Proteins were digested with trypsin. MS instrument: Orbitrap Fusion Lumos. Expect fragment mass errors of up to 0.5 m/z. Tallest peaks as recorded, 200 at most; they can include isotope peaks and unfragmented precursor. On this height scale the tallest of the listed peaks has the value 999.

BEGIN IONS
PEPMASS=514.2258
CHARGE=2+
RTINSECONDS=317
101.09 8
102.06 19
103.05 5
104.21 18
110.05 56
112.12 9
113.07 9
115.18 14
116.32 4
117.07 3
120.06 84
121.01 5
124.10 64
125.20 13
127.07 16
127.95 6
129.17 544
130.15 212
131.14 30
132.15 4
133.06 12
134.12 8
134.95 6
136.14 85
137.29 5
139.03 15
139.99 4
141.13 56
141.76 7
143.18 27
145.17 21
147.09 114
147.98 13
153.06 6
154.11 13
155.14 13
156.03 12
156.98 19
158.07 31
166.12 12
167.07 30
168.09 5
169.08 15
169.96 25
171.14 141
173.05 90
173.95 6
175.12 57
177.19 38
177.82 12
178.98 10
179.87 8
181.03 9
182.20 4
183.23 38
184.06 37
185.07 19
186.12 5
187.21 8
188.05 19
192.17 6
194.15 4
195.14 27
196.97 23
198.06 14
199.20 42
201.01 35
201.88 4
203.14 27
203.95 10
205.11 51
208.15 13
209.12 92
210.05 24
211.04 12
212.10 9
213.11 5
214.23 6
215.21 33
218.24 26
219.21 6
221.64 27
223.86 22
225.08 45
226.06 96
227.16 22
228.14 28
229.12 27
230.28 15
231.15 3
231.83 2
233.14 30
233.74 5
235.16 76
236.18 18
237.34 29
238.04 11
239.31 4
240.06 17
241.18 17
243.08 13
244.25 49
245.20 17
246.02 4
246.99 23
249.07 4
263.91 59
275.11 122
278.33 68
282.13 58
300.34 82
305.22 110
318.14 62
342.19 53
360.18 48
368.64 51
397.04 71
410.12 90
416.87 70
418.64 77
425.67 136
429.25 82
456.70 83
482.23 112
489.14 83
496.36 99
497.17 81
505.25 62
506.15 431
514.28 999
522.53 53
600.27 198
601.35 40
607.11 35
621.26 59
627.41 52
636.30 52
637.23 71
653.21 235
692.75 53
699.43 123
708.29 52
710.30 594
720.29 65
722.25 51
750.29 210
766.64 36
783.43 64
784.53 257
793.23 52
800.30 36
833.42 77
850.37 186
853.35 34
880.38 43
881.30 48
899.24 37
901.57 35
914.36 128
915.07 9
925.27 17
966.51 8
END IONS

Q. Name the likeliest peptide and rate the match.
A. LGM(+15.99)GFGNC(+57.02)R
Probability: 99%

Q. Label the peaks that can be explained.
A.
120.06,Imm-F
143.18,a2+
158.07,y1-NH3+
171.14,b2+
175.12,y1+
318.14,b3+
429.25,y7++
489.14,y4-NH3+
505.25,parent-H2O++
506.15,y4+
636.30,y5-NH3+
653.21,y5+
710.30,y6+
853.35,b8+
914.36,y8+

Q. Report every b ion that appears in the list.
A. b2, b3 and b8.

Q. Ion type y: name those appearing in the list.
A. y1, y4, y5, y6, y7 and y8.

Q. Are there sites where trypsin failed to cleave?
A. Zero.